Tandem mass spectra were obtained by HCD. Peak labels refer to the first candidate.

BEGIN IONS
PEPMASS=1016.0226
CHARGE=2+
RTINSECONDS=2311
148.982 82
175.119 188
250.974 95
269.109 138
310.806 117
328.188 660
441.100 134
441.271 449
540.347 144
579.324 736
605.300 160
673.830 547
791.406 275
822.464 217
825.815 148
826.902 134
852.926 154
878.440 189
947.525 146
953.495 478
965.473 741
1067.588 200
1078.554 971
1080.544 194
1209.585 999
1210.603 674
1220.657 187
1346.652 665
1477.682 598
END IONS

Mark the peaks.
y1 (175.119), int MH (269.109), b3 (328.188), b4 (441.271), y4 (579.324), y10++ (605.300), y11++ (673.830), y6 (791.406), y7 (878.440), b8 (953.495), y8 (965.473), y9 (1078.554), y10 (1209.585), y11 (1346.652), y12 (1477.682)

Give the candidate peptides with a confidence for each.
VLDLLMHMLSSPDYQIR, near certain, 99%

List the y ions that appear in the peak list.
y1, y4, y6, y7, y8, y9, y10, y11 and y12.

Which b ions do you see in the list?
b3, b4 and b8.

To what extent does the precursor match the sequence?
By calculation the m/z is 1016.0237, which means an error of -1.1 ppm.